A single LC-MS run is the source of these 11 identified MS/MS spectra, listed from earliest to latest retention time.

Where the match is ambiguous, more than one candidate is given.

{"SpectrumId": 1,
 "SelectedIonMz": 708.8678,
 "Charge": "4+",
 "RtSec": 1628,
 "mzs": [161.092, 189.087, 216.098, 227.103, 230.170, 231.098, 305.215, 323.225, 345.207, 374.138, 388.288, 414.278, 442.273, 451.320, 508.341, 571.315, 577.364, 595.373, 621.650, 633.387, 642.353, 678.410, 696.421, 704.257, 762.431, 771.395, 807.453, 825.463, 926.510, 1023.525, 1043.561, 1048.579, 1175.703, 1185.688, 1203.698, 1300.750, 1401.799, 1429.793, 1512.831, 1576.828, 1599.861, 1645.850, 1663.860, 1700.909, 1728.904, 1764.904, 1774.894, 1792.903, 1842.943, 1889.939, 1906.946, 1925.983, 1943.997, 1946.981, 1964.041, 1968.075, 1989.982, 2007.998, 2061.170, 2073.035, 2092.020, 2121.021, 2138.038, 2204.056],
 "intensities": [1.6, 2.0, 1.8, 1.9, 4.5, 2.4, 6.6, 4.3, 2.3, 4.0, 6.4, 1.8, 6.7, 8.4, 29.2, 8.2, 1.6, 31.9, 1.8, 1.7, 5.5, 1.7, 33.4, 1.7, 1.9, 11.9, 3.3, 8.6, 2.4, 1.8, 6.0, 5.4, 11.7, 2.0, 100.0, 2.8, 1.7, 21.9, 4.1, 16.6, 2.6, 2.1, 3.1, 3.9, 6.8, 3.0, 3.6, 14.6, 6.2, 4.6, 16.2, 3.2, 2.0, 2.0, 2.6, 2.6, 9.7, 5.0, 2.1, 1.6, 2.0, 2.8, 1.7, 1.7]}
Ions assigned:
* 451.320 = y_1
* 508.341 = y_2
* 595.373 = y_3
* 696.421 = y_4
* 825.463 = y_5
* 926.510 = y_6
* 442.273 = b_1
* 571.315 = b_2
* 642.353 = b_3
* 771.395 = b_4
* 1203.698 = b_5
* 1300.750 = b_6
* 1429.793 = b_7
* 1576.828 = b_8
* 1663.860 = b_9
* 1792.903 = b_10
* 1906.946 = b_11
* 2007.998 = b_12
* 577.364 = y_3-H2O
* 678.410 = y_4-H2O
* 807.453 = y_5-H2O
* 1023.525 = y_7-NH3
* 1185.688 = b_5-H2O
* 1512.831 = b_8-CH4SO
* 1599.861 = b_9-CH4SO
* 1645.850 = b_9-H2O
* 1728.904 = b_10-CH4SO
* 1774.894 = b_10-H2O
* 1842.943 = b_11-CH4SO
* 1943.997 = b_12-CH4SO
* 1989.982 = b_12-H2O
* 2073.035 = b_13-CH4SO
* 414.278 = a_1
* 1175.703 = a_5
* 1401.799 = a_7
* 1764.904 = a_10
* 161.092 = internal-TS-CO
* 189.087 = internal-TS
* 216.098 = internal-NT
* 227.103 = internal-PE
* 231.098 = internal-TE
* 374.138 = internal-PEM[Oxidation]
* 633.387 = internal-AEK[TMTpro]
* 704.257 = internal-PEM[Oxidation]SEN
* 762.431 = internal-EAEK[TMTpro]
* 305.215 = intact tag
Assignment: [TMTpro]-HEAEK[TMTpro]PEM[Oxidation]SENTETSGK[TMTpro] [confident, 99%]
Precursor mass error: -0.3 ppm | Taxon: Rattus norvegicus | Order not shown by the fragments: none

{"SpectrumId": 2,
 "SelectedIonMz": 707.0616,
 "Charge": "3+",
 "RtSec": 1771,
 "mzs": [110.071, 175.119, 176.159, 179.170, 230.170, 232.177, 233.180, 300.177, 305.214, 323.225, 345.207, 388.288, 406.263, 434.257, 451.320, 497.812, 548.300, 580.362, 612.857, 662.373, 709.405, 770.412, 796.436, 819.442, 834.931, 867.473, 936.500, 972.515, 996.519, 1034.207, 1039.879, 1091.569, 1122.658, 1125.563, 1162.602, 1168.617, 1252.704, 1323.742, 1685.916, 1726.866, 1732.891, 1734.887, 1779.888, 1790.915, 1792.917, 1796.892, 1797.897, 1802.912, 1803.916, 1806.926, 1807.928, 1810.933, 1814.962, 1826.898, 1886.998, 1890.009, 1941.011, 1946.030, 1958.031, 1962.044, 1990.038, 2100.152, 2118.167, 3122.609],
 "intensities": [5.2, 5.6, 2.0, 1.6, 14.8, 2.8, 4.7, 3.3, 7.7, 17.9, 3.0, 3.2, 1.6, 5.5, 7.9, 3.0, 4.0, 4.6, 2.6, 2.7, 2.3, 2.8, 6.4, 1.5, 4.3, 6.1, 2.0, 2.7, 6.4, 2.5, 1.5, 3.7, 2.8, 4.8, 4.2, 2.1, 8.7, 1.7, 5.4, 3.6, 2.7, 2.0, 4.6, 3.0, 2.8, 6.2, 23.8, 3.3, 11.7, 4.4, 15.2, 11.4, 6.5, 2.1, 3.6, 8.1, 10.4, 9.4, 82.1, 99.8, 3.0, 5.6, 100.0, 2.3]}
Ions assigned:
* 451.320 = y_1
* 580.362 = y_2
* 709.405 = y_3
* 796.436 = y_4
* 867.473 = y_5
* 996.519 = y_6
* 1125.563 = y_7
* 1685.916 = y_9
* 434.257 = b_1
* 497.812 = b_3++
* 1252.704 = b_5
* 1323.742 = b_6
* 662.373 = b_6++
* 770.412 = b_8++
* 834.931 = b_9++
* 406.263 = a_1
* 305.214 = intact tag
Assignment: [TMTpro]-EQK[TMTpro]EEASEEK[TMTpro] [probable, 90%]
Precursor mass error: +0.2 ppm | Order not shown by the fragments: Q2-K3

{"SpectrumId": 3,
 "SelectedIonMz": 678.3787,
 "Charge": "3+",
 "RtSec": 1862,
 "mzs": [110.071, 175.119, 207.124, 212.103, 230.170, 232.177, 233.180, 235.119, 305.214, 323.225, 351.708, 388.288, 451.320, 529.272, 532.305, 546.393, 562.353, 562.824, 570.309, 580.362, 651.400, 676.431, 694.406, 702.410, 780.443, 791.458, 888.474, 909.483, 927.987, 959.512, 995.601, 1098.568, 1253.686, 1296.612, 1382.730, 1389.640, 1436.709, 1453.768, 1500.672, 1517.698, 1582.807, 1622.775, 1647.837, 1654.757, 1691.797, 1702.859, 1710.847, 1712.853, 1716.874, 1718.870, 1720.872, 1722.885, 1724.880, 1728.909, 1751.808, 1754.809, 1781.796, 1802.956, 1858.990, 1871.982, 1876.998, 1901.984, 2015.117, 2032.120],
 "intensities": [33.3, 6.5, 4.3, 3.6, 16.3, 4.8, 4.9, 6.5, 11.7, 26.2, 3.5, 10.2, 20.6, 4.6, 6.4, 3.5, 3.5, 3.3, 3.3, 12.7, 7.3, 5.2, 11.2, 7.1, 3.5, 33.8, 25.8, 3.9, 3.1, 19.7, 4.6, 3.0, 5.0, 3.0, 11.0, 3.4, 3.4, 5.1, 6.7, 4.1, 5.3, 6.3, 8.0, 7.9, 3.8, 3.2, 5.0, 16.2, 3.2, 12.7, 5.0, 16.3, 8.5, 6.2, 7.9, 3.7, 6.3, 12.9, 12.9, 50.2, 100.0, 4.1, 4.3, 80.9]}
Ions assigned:
* 451.320 = y_1
* 580.362 = y_2
* 651.400 = y_3
* 780.443 = y_4
* 909.483 = y_5
* 1296.612 = y_8
* 995.601 = b_3
* 562.824 = b_4++
* 1253.686 = b_5
* 1382.730 = b_6
* 1453.768 = b_7
* 1582.807 = b_8
* 562.353 = y_2-H2O
* 305.214 = intact tag
Assignment: [TMTpro]-K[TMTpro]EEEEEAEK[TMTpro] [probable, 90%]
Precursor mass error: -0.2 ppm | Taxon: Rattus norvegicus | Order not shown by the fragments: none

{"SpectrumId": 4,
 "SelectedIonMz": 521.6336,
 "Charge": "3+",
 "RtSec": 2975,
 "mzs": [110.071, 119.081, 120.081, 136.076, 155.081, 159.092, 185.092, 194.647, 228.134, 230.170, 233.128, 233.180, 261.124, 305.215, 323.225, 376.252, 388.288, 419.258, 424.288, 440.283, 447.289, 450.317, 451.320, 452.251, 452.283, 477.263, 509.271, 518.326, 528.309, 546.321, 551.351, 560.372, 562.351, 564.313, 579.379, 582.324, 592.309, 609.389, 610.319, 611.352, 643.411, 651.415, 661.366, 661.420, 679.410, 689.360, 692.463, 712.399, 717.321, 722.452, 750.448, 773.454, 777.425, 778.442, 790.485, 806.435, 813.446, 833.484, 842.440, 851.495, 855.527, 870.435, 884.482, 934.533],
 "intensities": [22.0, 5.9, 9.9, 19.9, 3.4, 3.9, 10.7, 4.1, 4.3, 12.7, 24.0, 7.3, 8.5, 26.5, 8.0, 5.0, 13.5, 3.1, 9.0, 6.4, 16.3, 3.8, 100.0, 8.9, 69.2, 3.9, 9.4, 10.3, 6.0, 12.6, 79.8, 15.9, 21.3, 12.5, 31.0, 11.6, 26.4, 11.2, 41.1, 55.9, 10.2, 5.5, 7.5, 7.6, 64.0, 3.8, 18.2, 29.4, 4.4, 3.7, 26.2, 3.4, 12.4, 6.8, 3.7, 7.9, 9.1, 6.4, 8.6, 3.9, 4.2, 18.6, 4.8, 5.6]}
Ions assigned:
* 451.320 = y_1
* 611.352 = y_2
* 712.399 = y_3
* 813.446 = y_4
* 884.482 = y_5
* 452.283 = b_1
* 551.351 = b_2
* 679.410 = b_3
* 750.448 = b_4
* 851.495 = b_5
* 833.484 = b_5-H2O
* 934.533 = b_6-H2O
* 424.288 = a_1
* 651.415 = a_3
* 722.452 = a_4
* 228.134 = internal-VQ
* 120.081 = immonium F
* 305.215 = intact tag
Assignment: [TMTpro]-FVQATTC[Carbamidomethyl]K[TMTpro] [confident, 99%]
Precursor mass error: +0.4 ppm | Order not shown by the fragments: none

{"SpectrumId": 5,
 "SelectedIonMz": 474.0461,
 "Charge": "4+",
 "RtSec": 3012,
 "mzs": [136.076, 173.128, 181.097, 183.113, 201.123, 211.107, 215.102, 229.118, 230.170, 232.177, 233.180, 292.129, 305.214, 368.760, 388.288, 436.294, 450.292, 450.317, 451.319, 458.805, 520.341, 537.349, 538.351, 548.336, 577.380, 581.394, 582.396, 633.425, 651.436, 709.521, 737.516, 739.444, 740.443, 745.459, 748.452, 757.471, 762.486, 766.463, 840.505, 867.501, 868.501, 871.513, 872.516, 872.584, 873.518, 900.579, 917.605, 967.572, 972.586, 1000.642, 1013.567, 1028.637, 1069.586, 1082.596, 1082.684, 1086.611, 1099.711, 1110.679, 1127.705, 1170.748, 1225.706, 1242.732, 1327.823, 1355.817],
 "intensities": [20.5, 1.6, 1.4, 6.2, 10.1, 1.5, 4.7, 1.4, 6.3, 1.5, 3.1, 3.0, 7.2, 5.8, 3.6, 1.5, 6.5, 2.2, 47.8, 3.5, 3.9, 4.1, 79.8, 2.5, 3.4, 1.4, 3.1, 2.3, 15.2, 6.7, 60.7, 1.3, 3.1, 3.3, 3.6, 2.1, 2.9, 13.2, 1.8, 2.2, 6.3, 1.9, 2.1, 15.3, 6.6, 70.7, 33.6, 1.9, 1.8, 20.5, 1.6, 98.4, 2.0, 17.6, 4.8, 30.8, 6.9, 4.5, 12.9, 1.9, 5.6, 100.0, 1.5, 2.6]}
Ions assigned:
* 451.319 = y_1
* 538.351 = y_2
* 651.436 = y_3
* 766.463 = y_4
* 737.516 = b_1
* 900.579 = b_2
* 1028.637 = b_3
* 1127.705 = b_4
* 1242.732 = b_5
* 1355.817 = b_6
* 520.341 = y_2-H2O
* 633.425 = y_3-H2O
* 748.452 = y_4-H2O
* 1110.679 = b_4-NH3
* 1225.706 = b_5-NH3
* 709.521 = a_1
* 872.584 = a_2
* 1000.642 = a_3
* 1099.711 = a_4
* 1327.823 = a_6
* 173.128 = internal-LS-CO
* 183.113 = internal-LS-H2O
* 201.123 = internal-LS
* 215.102 = internal-VD
* 229.118 = internal-DL
* 292.129 = internal-YQ
* 136.076 = immonium Y
* 305.214 = intact tag
Assignment: [TMTpro]-K[TMTpro]YQVDLSK[TMTpro] [confident, 99%]
Precursor mass error: +0.0 ppm | Taxon: Rattus norvegicus | Order not shown by the fragments: none

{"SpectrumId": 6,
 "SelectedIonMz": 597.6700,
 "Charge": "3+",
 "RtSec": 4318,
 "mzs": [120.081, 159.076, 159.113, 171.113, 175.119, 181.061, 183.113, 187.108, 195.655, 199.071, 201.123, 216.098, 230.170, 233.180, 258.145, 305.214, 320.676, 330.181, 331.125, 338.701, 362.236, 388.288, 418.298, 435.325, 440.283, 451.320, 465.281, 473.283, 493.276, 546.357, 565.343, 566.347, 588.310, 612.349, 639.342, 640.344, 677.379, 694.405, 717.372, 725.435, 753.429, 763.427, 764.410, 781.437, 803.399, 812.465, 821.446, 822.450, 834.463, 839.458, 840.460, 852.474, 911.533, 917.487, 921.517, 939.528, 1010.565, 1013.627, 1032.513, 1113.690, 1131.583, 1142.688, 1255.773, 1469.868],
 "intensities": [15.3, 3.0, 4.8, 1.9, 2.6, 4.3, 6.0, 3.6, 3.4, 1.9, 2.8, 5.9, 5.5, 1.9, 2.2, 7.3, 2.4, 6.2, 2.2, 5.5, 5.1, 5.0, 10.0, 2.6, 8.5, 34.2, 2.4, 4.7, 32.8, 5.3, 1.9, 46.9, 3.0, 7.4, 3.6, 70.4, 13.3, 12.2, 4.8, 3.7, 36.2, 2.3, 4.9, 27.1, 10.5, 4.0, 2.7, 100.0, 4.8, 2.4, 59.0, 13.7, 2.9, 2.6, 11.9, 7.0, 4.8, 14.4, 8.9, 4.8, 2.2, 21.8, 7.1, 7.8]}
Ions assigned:
* 451.320 = y_1
* 566.347 = y_2
* 694.405 = y_3
* 781.437 = y_4
* 852.474 = y_5
* 362.236 = b_1
* 493.276 = b_2
* 640.344 = b_3
* 753.429 = b_4
* 840.460 = b_5
* 939.528 = b_6
* 1010.565 = b_7
* 677.379 = y_3-NH3
* 338.701 = y_3-H2O++
* 763.427 = y_4-H2O
* 764.410 = y_4-NH3
* 834.463 = y_5-H2O
* 822.450 = b_5-H2O
* 921.517 = b_6-H2O
* 465.281 = a_2
* 612.349 = a_3
* 725.435 = a_4
* 812.465 = a_5
* 911.533 = a_6
* 159.076 = internal-AS
* 159.113 = internal-SV-CO
* 171.113 = internal-VA
* 183.113 = internal-LS-H2O
* 187.108 = internal-SV
* 201.123 = internal-LS
* 216.098 = internal-SQ
* 258.145 = internal-SVA
* 331.125 = internal-SQD
* 120.081 = immonium F
* 305.214 = intact tag
Assignment: [TMTpro]-GMFLSVASQDK[TMTpro] [confident, 99%]
Precursor mass error: -0.7 ppm | Order not shown by the fragments: none

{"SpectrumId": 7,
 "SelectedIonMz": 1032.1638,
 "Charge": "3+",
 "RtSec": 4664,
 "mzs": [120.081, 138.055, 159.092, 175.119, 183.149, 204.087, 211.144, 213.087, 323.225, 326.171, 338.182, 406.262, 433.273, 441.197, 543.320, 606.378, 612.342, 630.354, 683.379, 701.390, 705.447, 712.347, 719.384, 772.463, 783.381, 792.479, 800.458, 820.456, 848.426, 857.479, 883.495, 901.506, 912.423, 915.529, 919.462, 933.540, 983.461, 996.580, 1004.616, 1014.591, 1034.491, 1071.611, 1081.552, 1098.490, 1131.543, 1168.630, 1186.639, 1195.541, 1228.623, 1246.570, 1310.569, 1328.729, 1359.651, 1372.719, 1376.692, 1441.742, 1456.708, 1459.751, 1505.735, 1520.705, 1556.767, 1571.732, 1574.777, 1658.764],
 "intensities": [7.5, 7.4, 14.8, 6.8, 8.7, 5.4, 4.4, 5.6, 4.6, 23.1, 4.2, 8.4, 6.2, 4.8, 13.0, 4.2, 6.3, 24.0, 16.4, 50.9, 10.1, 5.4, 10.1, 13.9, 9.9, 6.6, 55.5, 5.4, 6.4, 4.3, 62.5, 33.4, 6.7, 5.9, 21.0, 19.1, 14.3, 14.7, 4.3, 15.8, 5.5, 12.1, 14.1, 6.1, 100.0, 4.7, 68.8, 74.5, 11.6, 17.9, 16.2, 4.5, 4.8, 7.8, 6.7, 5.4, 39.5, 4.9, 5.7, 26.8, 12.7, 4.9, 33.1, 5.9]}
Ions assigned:
* 175.119 = y_1
* 338.182 = y_2
* 712.347 = y_5
* 783.381 = y_6
* 912.423 = y_7
* 983.461 = y_8
* 1098.490 = y_9
* 1195.541 = y_10
* 1310.569 = y_11
* 1520.705 = y_13
* 406.262 = b_1
* 543.320 = b_2
* 630.354 = b_3
* 701.390 = b_4
* 800.458 = b_5
* 901.506 = b_6
* 1014.591 = b_7
* 1071.611 = b_8
* 1186.639 = b_9
* 1372.719 = b_10
* 1459.751 = b_11
* 1574.777 = b_12
* 719.384 = y_6-CH4SO
* 848.426 = y_7-CH4SO
* 919.462 = y_8-CH4SO
* 1034.491 = y_9-CH4SO
* 1131.543 = y_10-CH4SO
* 1246.570 = y_11-CH4SO
* 1359.651 = y_12-CH4SO
* 1456.708 = y_13-CH4SO
* 1571.732 = y_14-CH4SO
* 1658.764 = y_15-CH4SO
* 612.342 = b_3-H2O
* 683.379 = b_4-H2O
* 883.495 = b_6-H2O
* 996.580 = b_7-H2O
* 1168.630 = b_9-H2O
* 1441.742 = b_11-H2O
* 1556.767 = b_12-H2O
* 772.463 = a_5
* 183.149 = internal-PL-CO
* 211.144 = internal-PL
* 213.087 = internal-DP
* 326.171 = internal-DPL
* 441.197 = internal-DPLD
* 159.092 = immonium W
Assignment: [TMTpro]-THSAVTLGDWSDPLDPDAEAQM[Oxidation]VYR [confident, 99%]
Precursor mass error: +0.7 ppm | Taxon: Rattus norvegicus | Order not shown by the fragments: P13-L14, Q21-V23

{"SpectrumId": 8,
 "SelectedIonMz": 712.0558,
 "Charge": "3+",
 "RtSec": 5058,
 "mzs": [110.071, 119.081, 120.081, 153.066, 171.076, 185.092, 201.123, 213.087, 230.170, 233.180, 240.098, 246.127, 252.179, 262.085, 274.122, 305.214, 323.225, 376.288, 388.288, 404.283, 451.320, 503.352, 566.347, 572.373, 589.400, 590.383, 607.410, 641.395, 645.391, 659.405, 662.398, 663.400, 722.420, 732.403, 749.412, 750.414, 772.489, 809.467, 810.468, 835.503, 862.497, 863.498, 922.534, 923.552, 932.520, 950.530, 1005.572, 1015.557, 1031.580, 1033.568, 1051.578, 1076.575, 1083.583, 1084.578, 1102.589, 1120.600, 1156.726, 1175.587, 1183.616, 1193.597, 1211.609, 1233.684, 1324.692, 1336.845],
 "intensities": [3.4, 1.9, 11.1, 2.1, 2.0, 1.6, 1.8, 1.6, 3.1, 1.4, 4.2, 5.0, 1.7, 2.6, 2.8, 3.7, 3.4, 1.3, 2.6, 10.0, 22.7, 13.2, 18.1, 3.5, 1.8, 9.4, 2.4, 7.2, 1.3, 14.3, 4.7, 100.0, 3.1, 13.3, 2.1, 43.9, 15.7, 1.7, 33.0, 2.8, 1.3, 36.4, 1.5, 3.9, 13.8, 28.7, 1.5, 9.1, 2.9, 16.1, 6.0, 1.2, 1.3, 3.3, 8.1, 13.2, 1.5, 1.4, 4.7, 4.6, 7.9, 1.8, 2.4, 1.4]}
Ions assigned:
* 451.320 = y_1
* 566.347 = y_2
* 663.400 = y_3
* 810.468 = y_4
* 923.552 = y_5
* 1083.583 = y_6
* 404.283 = b_1
* 503.352 = b_2
* 590.383 = b_3
* 750.414 = b_4
* 863.498 = b_5
* 950.530 = b_6
* 1051.578 = b_7
* 1211.609 = b_8
* 1324.692 = b_9
* 645.391 = y_3-H2O
* 572.373 = b_3-H2O
* 732.403 = b_4-H2O
* 932.520 = b_6-H2O
* 1033.568 = b_7-H2O
* 1193.597 = b_8-H2O
* 376.288 = a_1
* 722.420 = a_4
* 835.503 = a_5
* 922.534 = a_6
* 1183.616 = a_8
* 185.092 = internal-PD-CO
* 201.123 = internal-LS
* 213.087 = internal-PD
* 246.127 = internal-C[Carbamidomethyl]L-CO
* 262.085 = internal-TC[Carbamidomethyl]
* 274.122 = internal-C[Carbamidomethyl]L
* 120.081 = immonium F
* 305.214 = intact tag
Assignment: [TMTpro]-VVSC[Carbamidomethyl]LSTC[Carbamidomethyl]IFPDK[TMTpro] [confident, 99%]
Precursor mass error: -0.2 ppm | Taxon: Rattus norvegicus | Order not shown by the fragments: none

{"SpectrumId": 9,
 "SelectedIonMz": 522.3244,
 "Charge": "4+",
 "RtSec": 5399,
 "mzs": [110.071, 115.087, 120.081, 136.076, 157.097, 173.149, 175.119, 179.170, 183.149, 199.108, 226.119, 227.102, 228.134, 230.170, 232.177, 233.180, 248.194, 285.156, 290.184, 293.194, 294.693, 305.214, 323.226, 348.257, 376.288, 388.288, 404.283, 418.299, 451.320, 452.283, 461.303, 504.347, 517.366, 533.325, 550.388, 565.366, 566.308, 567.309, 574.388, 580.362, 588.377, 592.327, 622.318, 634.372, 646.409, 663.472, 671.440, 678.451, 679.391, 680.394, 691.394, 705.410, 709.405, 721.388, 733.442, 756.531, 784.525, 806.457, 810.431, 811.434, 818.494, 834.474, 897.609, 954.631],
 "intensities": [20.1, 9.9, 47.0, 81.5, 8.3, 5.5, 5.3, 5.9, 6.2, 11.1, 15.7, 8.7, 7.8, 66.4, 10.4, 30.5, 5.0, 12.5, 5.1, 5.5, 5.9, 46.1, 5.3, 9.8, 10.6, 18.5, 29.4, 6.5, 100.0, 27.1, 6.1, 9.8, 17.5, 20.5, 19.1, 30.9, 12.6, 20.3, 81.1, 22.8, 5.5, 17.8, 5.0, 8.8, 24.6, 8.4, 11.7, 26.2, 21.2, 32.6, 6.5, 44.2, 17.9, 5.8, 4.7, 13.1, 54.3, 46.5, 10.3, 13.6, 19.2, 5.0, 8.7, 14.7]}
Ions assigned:
* 451.320 = y_1
* 580.362 = y_2
* 709.405 = y_3
* 806.457 = y_4
* 404.283 = b_1
* 517.366 = b_2
* 574.388 = b_3
* 671.440 = b_4
* 784.525 = b_5
* 897.609 = b_6
* 954.631 = b_7
* 691.394 = y_3-H2O
* 376.288 = a_1
* 756.531 = a_5
* 285.156 = internal-GVQ
* 305.214 = intact tag
Assignment: [TMTpro]-VLGPLIGVQVPEEK[TMTpro] [confident, 99%]
Precursor mass error: -0.5 ppm | Taxon: Rattus norvegicus | Order not shown by the fragments: V8-V10

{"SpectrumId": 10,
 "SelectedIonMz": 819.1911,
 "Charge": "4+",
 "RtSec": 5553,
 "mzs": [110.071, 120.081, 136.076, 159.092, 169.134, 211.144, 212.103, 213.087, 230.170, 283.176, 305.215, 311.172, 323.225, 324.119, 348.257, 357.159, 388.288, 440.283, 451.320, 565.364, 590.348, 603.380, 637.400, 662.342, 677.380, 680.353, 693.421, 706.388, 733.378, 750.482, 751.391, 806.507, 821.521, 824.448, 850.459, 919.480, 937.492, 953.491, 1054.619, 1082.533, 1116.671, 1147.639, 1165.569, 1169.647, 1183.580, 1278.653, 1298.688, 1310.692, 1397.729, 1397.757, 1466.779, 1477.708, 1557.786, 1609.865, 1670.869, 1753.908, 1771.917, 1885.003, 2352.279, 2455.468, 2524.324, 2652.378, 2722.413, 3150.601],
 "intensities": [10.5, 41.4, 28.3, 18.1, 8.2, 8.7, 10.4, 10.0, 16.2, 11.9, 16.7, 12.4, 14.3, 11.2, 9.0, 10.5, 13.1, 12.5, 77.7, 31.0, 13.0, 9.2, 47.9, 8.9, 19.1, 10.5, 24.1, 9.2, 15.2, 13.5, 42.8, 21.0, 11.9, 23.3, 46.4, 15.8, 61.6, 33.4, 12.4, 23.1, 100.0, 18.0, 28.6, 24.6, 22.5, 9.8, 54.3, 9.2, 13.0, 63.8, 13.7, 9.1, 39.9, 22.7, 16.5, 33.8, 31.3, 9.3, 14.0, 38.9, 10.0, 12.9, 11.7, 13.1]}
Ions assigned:
* 451.320 = y_1
* 565.364 = y_2
* 693.421 = y_3
* 806.507 = y_4
* 1116.671 = y_8
* 680.353 = b_4
* 751.391 = b_5
* 850.459 = b_6
* 937.492 = b_7
* 1147.639 = b_9
* 1310.692 = b_10
* 1397.729 = b_11
* 662.342 = b_4-H2O
* 733.378 = b_5-H2O
* 919.480 = b_7-H2O
* 212.103 = internal-PGG
* 311.172 = internal-PGGV
* 120.081 = immonium F
* 136.076 = immonium Y
* 305.215 = intact tag
Assignment: [TMTpro]-NSSSAVSPLYSPVSFC[Carbamidomethyl]GIPGGVLQNK[TMTpro] [probable, 90%]
Precursor mass error: -0.2 ppm | Taxon: Rattus norvegicus | Order not shown by the fragments: N1-S4, P8-L9, P12-I18, P19-V22

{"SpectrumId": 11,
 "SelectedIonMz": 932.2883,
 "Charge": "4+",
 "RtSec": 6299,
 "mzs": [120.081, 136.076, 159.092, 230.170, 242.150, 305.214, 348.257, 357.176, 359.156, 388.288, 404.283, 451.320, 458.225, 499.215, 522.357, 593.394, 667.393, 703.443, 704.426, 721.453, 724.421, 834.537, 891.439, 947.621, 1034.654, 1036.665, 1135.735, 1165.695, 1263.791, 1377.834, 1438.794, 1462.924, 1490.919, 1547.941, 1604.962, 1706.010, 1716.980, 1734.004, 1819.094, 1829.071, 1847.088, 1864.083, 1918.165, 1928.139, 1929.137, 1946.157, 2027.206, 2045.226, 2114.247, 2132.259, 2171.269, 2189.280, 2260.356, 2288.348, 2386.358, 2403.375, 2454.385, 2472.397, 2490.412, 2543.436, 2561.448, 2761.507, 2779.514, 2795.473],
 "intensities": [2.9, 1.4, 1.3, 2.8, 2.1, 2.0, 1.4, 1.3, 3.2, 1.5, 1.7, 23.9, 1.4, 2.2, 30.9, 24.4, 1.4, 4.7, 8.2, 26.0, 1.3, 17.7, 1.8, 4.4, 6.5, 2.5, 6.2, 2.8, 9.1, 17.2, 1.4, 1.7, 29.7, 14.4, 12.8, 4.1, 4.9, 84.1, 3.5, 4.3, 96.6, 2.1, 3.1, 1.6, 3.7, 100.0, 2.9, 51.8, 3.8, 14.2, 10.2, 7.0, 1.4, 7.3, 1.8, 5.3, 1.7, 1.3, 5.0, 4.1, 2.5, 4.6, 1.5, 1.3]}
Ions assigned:
* 451.320 = y_1
* 522.357 = y_2
* 593.394 = y_3
* 721.453 = y_4
* 834.537 = y_5
* 947.621 = y_6
* 1034.654 = y_7
* 1165.695 = y_8
* 1438.794 = y_11
* 404.283 = b_1
* 1036.665 = b_4
* 1135.735 = b_5
* 1263.791 = b_6
* 1377.834 = b_7
* 1490.919 = b_8
* 1547.941 = b_9
* 1604.962 = b_10
* 1734.004 = b_11
* 1847.088 = b_12
* 1946.157 = b_13
* 2045.226 = b_14
* 2132.259 = b_15
* 2189.280 = b_16
* 2288.348 = b_17
* 2403.375 = b_18
* 2490.412 = b_19
* 2561.448 = b_20
* 2779.514 = b_22
* 703.443 = y_4-H2O
* 704.426 = y_4-NH3
* 1716.980 = b_11-NH3
* 1829.071 = b_12-H2O
* 1928.139 = b_13-H2O
* 1929.137 = b_13-NH3
* 2027.206 = b_14-H2O
* 2114.247 = b_15-H2O
* 2171.269 = b_16-H2O
* 2386.358 = b_18-NH3
* 2472.397 = b_19-H2O
* 2543.436 = b_20-H2O
* 2761.507 = b_22-H2O
* 1462.924 = a_8
* 1706.010 = a_11
* 1819.094 = a_12
* 1918.165 = a_13
* 2260.356 = a_17
* 242.150 = internal-IQ
* 357.176 = internal-EVQ
* 359.156 = internal-SGVD
* 305.214 = intact tag
Assignment: [TMTpro]-VK[TMTpro]AEVQNLGGELVVSGVDSAMSLIQAAK[TMTpro] [confident, 99%]
Precursor mass error: +0.6 ppm | Taxon: Rattus norvegicus | Order not shown by the fragments: K2-E4

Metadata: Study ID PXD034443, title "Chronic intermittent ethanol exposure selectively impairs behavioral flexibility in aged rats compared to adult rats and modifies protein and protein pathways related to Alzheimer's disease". The sample was taken from Rattus norvegicus. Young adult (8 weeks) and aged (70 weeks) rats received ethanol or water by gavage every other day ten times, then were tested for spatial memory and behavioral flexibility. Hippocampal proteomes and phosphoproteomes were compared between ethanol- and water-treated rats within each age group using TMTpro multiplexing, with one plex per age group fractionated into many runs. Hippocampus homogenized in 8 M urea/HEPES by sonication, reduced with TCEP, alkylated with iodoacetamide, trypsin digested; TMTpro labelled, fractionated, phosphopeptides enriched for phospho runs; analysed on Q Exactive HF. Experimental condition: material: hippocampus; time: young adult (8 weeks old at start); tmt mix: ethanol gavage and water gavage rats; fraction: 15. Digested with trypsin. The measurements were made on Q Exactive HF.